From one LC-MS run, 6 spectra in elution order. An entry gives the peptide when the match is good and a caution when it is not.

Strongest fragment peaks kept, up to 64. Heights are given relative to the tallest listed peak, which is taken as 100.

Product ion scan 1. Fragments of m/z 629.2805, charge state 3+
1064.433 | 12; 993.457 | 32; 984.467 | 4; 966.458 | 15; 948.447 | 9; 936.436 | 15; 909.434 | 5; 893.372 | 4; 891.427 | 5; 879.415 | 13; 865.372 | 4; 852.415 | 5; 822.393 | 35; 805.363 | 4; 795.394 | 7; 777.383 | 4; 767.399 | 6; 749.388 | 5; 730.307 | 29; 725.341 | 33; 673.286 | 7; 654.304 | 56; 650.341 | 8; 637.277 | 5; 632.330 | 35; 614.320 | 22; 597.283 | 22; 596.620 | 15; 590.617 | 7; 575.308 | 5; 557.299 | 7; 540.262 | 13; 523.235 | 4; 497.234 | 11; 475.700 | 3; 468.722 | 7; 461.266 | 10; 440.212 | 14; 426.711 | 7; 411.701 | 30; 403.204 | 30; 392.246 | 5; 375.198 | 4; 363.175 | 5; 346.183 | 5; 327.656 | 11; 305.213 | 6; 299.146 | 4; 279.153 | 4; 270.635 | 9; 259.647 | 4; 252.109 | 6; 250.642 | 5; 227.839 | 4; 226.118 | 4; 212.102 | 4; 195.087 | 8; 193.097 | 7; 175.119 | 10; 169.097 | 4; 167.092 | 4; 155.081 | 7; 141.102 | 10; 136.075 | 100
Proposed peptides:
- [TMTpro]-SS[Phospho]GGGYGGGPAGGHGGNR, probable, 90%
- [TMTpro]-S[Phospho]SGGGYGGGPAGGHGGNR, unlikely, 10%
Too few site-determining ions to place the modification firmly.
Modifications: a TMTpro tag on the N-terminus and phosphorylation on S2 | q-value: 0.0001
Peaks accounted for (first sequence): 136.08 -> immonium Y; 654.30 -> y7+; 632.33 -> b5-H3PO4+; 822.39 -> y9+; 725.34 -> y8+; 993.46 -> y12+; 403.20 -> y4+; 411.70 -> y9++; 730.31 -> b5+; 597.28 -> y6+; 936.44 -> y11+; 596.62 -> precursor-H3PO4+++; 966.46 -> b9-H3PO4+; 440.21 -> y10++; 540.26 -> y5+; 879.42 -> y10+; 1064.43 -> b9+; 327.66 -> y7++; 497.23 -> y12++; 461.27 -> b2-H3PO4+; 175.12 -> y1+; 141.10 -> PA-CO internal; 270.64 -> y5++; 195.09 -> GH internal; 468.72 -> y11++; 795.39 -> b6-H3PO4+; 155.08 -> GP internal; 673.29 -> b4+; 252.11 -> GGH internal; 305.21 -> whole tag; 575.31 -> b4-H3PO4+; 909.43 -> b8-H3PO4+; 852.42 -> b7-H3PO4+; 363.18 -> y8++; 346.18 -> y3+; 637.28 -> y7-NH3+; 392.25 -> b1+; 893.37 -> b6+; 212.10 -> GGP internal; 169.10 -> PA internal; 523.24 -> y5-NH3+; 167.09 -> GH-CO internal; 805.36 -> y9-NH3+; 299.15 -> y6++; 865.37 -> a6+; 226.12 -> GPA internal

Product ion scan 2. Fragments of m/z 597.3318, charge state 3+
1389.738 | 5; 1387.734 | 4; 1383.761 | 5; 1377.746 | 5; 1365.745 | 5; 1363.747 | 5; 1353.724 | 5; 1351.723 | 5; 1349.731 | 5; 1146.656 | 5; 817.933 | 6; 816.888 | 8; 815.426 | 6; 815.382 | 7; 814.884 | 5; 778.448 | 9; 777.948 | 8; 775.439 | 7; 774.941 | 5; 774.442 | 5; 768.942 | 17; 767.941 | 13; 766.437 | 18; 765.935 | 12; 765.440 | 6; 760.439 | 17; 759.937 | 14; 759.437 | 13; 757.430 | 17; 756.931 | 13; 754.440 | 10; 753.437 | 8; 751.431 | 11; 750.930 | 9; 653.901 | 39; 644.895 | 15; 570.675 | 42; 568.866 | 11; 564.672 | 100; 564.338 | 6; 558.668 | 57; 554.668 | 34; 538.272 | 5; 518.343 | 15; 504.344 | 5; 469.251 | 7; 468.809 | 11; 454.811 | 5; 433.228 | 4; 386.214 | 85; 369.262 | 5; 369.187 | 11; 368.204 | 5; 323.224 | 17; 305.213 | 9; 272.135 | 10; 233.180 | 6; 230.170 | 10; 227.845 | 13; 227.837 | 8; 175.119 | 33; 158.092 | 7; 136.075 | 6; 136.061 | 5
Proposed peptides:
- [TMTpro]-K[TMTpro]AGAVTST[Phospho]PNR, probable, 95%
Modifications: a TMTpro tag on the N-terminus, a TMTpro tag on K1 and phosphorylation on T8 | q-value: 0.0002
Peaks accounted for: 564.67 -> precursor-H3PO4+++; 386.21 -> y3+; 653.90 -> b8-H3PO4++; 175.12 -> y1+; 518.34 -> b5++; 468.81 -> b4++; 369.19 -> y3-NH3+; 568.87 -> b6++; 272.14 -> y2-NH3+; 305.21 -> whole tag; 469.25 -> y4-H3PO4+; 158.09 -> y1-NH3+; 369.26 -> b1++; 368.20 -> y3-H2O+; 1387.73 -> b8-NH3+

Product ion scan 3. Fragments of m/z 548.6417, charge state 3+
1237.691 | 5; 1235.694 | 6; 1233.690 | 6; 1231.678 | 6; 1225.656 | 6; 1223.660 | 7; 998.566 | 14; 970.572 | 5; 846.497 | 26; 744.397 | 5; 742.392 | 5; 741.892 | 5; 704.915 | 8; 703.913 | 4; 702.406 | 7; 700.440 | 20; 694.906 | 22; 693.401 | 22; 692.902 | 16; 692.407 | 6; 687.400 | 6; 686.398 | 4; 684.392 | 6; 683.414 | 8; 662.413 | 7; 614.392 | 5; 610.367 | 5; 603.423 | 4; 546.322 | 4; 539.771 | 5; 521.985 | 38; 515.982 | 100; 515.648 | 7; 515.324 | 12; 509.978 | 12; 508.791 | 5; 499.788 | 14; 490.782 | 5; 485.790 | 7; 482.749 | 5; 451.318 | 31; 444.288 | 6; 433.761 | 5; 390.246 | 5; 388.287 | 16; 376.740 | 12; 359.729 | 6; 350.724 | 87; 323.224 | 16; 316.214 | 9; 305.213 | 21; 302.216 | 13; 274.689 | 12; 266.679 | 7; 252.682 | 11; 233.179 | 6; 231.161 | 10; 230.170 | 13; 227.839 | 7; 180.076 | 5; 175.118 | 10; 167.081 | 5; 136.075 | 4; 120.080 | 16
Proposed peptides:
- [TMTpro]-RAVS[Phospho]PSNPK[TMTpro], confident, 99%
Modifications: a TMTpro tag on the N-terminus, phosphorylation on S4 and a TMTpro tag on K9
Peaks accounted for: 515.98 -> precursor-H3PO4+++; 350.72 -> b4-H3PO4++; 451.32 -> y1+; 846.50 -> y5+; 305.21 -> whole tag; 700.44 -> b4-H3PO4+; 998.57 -> b7-H3PO4+; 499.79 -> b7-H3PO4++; 515.32 -> b2-NH3+; 274.69 -> y2++; 231.16 -> b1++; 316.21 -> b3++; 266.68 -> b2++; 662.41 -> y3+; 614.39 -> b3-NH3+; 539.77 -> b7-H2O++; 482.75 -> b6-H2O++; 603.42 -> a3+

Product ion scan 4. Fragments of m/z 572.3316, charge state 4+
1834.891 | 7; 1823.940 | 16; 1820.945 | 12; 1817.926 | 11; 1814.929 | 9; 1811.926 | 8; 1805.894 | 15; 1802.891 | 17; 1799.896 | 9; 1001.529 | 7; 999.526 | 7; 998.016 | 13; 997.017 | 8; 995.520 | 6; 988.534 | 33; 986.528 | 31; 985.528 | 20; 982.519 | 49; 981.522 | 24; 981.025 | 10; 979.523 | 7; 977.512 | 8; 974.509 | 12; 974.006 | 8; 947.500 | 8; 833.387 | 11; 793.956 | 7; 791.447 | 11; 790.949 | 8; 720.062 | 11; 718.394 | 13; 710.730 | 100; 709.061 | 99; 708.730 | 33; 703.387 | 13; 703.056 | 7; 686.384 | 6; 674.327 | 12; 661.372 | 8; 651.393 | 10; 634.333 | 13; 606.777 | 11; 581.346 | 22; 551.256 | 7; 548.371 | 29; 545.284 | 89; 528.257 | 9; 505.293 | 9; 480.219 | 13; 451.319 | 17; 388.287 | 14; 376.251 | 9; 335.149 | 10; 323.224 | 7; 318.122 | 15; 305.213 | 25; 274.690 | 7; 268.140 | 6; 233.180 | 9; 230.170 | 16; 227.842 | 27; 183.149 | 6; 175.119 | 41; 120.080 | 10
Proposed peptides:
- [TMTpro]-AEENK[TMTpro]K[TMTpro]EPLC[Carbamidomethyl]R, confident, 99%
Modifications: a TMTpro tag on the N-terminus, a TMTpro tag on K5, a TMTpro tag on K6 and carbamidomethylation on C10 | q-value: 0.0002
Peaks accounted for: 545.28 -> y4+; 175.12 -> y1+; 305.21 -> whole tag; 581.35 -> b7+++; 318.12 -> y2-NH3+; 634.33 -> b3+; 674.33 -> y5+; 335.15 -> y2+; 651.39 -> b9+++; 376.25 -> b1+; 528.26 -> y4-NH3+; 505.29 -> b2+

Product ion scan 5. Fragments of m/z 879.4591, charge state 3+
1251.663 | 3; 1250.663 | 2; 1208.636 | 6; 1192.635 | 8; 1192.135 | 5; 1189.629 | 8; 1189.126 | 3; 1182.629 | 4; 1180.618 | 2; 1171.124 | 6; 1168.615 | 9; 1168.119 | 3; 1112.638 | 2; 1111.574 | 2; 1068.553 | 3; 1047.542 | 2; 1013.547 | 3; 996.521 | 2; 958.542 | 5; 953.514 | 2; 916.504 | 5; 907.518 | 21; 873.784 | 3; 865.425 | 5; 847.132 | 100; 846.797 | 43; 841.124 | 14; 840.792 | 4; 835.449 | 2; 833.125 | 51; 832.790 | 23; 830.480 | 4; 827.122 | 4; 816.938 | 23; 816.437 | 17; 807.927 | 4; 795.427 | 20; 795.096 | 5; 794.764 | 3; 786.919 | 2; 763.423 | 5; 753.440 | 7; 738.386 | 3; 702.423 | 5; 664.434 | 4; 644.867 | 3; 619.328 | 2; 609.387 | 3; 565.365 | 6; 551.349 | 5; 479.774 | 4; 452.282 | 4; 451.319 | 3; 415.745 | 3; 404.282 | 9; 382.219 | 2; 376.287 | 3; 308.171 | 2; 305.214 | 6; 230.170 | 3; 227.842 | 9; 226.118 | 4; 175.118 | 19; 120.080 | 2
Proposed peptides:
- [TMTpro]-VFLQDGPARPAS[Phospho]PEAGNTLRR, probable, 90%
Modifications: a TMTpro tag on the N-terminus and phosphorylation on S12 | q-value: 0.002
Peaks accounted for: 847.13 -> precursor-H3PO4+++ isotope; 846.80 -> precursor-H3PO4+++; 816.94 -> y16-H3PO4++ isotope; 907.52 -> b5+; 175.12 -> y1+; 816.44 -> y16-H3PO4++; 404.28 -> b1+; 305.21 -> whole tag; 551.35 -> b2+; 763.42 -> b12-H3PO4++; 865.43 -> y16++; 1182.63 -> b20-H3PO4++; 664.43 -> b3+; 226.12 -> GPA internal; 376.29 -> a1+; 644.87 -> b9++; 873.78 -> precursor-NH3+++; 1251.66 -> y12-H3PO4+ isotope; 1013.55 -> y9+; 1250.66 -> y12-H3PO4+; 120.08 -> immonium F; 996.52 -> y9-NH3+; 382.22 -> GPAR internal

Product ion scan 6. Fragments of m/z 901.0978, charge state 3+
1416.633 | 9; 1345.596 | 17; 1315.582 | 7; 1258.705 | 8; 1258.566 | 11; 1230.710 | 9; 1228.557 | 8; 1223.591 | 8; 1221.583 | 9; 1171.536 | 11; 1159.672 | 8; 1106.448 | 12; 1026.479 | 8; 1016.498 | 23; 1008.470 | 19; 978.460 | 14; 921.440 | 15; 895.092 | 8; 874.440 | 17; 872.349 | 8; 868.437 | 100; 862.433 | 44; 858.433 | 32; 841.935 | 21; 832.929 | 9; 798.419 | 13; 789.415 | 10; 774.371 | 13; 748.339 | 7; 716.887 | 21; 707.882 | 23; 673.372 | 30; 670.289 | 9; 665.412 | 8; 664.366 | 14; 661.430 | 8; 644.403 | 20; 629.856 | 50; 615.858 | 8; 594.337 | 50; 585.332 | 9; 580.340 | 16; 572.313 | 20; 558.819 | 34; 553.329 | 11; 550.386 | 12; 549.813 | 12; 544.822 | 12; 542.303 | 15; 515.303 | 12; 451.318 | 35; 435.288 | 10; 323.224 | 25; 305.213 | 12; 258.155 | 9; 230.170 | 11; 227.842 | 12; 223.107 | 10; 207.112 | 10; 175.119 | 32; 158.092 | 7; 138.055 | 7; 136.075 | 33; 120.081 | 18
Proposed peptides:
- [TMTpro]-RLSPPSSSAASSYSFSDLNST[Phospho]R, likely, 80%
- [TMTpro]-RLSPPSSSAASSYSFSDLNS[Phospho]TR, unlikely, 20%
Too few site-determining ions to place the modification firmly.
Peaks accounted for (first sequence): 868.44 -> precursor-H3PO4+++; 629.86 -> b10++; 594.34 -> b9++; 558.82 -> b8++; 136.08 -> immonium Y; 175.12 -> y1+; 673.37 -> b11++; 707.88 -> b12-H2O++; 1016.50 -> b17++; 841.94 -> b14++; 716.89 -> b12++; 644.40 -> b3-NH3+; 572.31 -> y5-H3PO4+; 1008.47 -> y9-H3PO4+; 120.08 -> immonium F; 1345.60 -> y12-H3PO4+; 921.44 -> y8-H3PO4+; 664.37 -> b11-H2O++; 798.42 -> b13++; 774.37 -> y7-H3PO4+; 305.21 -> whole tag; 549.81 -> b8-H2O++; 1106.45 -> y9+; 515.30 -> b7++; 1171.54 -> y10-H3PO4+; 1258.57 -> y11-H3PO4+; 789.42 -> b13-H2O++; 832.93 -> b14-H2O++; 1230.71 -> a10+; 1416.63 -> y13-H3PO4+; 258.16 -> y2-H3PO4+; 670.29 -> y5+; 585.33 -> b9-H2O++; 661.43 -> b3+; 1258.71 -> b10+; 895.09 -> precursor-H2O+++; 872.35 -> y7+; 158.09 -> y1-NH3+

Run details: Sample organism: Homo sapiens. Experimental condition: method: TMTpro 18-plex, Orbitrap HCD MS2. Digestion of the proteins employed trypsin. Fragmented by HCD.